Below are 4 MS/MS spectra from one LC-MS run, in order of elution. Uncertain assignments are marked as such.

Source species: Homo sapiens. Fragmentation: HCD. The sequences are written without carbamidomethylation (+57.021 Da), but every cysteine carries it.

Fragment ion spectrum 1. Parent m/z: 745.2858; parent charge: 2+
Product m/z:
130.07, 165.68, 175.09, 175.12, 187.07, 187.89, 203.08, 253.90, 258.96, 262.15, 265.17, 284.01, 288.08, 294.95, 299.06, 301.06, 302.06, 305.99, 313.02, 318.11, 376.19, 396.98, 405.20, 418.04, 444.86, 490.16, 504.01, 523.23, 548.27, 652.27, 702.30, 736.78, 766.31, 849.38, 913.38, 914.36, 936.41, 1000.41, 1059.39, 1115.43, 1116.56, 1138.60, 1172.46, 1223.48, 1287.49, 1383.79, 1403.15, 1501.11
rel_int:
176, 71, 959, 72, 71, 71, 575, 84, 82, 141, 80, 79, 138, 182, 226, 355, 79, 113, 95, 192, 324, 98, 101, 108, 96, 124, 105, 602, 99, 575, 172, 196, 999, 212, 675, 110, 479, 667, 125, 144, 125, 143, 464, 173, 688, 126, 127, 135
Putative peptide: MADGDSFNEM[Oxidation]NSR [99%]
PTMs: oxidation on M10; Formula: C57H88N18O25S2
Annotation:
* 175.09 = a2
* 175.12 = y1
* 187.07 = AD internal
* 203.08 = b2
* 262.15 = y2
* 288.08 = DGD internal
* 318.11 = b3
* 376.19 = y3
* 490.16 = b5
* 523.23 = y4
* 652.27 = y5
* 736.78 = precursor-NH3^2
* 766.31 = y6
* 849.38 = y7-CH4SO
* 913.38 = y7
* 936.41 = y8-CH4SO
* 1000.41 = y8
* 1115.43 = y9
* 1172.46 = y10
* 1223.48 = y11-CH4SO
* 1287.49 = y11

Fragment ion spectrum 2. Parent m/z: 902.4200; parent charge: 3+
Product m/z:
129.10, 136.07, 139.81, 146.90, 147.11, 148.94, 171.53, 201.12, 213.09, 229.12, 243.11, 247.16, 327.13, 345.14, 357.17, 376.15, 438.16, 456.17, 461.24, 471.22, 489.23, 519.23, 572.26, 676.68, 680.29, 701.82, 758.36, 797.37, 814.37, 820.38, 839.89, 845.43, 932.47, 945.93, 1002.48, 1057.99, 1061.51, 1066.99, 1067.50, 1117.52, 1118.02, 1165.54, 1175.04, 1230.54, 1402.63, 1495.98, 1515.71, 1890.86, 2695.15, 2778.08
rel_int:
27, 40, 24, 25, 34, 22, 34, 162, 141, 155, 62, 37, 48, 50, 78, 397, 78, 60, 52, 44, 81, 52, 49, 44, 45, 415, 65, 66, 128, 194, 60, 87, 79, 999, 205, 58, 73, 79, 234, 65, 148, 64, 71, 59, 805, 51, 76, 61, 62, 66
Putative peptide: VEQNTELPDYLPEDESPTKEQDK with an M+1 precursor [90%]
PTMs: none; Formula: C115H178N28O47
Annotation:
* 129.10 = y1-H2O
* 136.07 = imm Y
* 147.11 = y1
* 201.12 = a2
* 213.09 = PD internal
* 229.12 = b2
* 243.11 = QN internal
* 327.13 = NTE-H2O internal
* 345.14 = NTE internal
* 357.17 = b3
* 376.15 = PDY internal
* 471.22 = b4
* 489.23 = LPDY internal
* 519.23 = y4
* 572.26 = b5
* 701.82 = y12^2
* 758.36 = y13^2
* 797.37 = b7-NH3
* 839.89 = y14^2
* 845.43 = y7
* 932.47 = y8
* 945.93 = y16^2
* 1002.48 = y17^2
* 1057.99 = y18-H2O^2
* 1061.51 = y9
* 1066.99 = y18^2
* 1117.52 = y19^2
* 1118.02 = y19^2 M+1
* 1165.54 = y20-H2O^2
* 1402.63 = y12
* 1515.71 = y13
* 1890.86 = y16

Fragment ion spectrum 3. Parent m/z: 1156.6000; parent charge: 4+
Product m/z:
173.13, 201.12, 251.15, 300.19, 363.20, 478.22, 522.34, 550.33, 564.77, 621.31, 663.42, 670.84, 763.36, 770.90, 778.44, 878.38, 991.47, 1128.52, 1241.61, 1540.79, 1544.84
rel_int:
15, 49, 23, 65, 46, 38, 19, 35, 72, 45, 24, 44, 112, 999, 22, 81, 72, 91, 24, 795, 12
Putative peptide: [Acetyl]-GDSFNEMNSRRRKAQFFLGTTNKRAKTVVLHIDGLDDTSR [60%]
Annotation:
* 173.13 = TV-CO internal
* 201.12 = TV internal
* 251.15 = LH internal
* 300.19 = TVV internal
* 363.20 = y3
* 478.22 = y4
* 564.77 = y10^2
* 621.31 = y11^2
* 670.84 = y12^2
* 763.36 = y7
* 770.90 = y14^2
* 878.38 = y8
* 991.47 = y9
* 1128.52 = y10
* 1241.61 = y11
* 1540.79 = y14

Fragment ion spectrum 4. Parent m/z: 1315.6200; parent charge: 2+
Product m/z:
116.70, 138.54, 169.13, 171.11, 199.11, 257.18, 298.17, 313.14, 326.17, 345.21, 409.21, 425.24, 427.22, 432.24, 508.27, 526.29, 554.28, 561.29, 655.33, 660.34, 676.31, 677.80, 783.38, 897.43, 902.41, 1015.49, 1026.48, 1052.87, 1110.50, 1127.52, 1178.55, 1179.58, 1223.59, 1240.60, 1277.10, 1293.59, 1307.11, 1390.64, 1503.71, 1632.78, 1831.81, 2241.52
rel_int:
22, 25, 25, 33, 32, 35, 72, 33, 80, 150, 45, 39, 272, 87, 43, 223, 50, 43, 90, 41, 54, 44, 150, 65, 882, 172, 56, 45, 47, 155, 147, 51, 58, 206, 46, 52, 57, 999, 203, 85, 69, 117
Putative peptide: TPVEVEQNTELPDYLPEDESPTK [99%]
PTMs: none; Formula: C114H176N26O45
Annotation:
* 171.11 = a2
* 199.11 = b2
* 298.17 = b3
* 326.17 = PVE internal
* 345.21 = y3
* 409.21 = b4-H2O
* 425.24 = PVEV internal
* 427.22 = b4
* 432.24 = y4
* 508.27 = b5-H2O
* 526.29 = b5
* 554.28 = PVEVE internal
* 561.29 = y5
* 655.33 = b6
* 676.31 = y6
* 783.38 = b7
* 897.43 = b8
* 902.41 = y8
* 1015.49 = y9
* 1110.50 = b10-NH3
* 1127.52 = b10
* 1178.55 = y10
* 1223.59 = b11-NH3
* 1240.60 = b11
* 1293.59 = y11
* 1307.11 = precursor-NH3^2
* 1390.64 = y12
* 1503.71 = y13
* 1632.78 = y14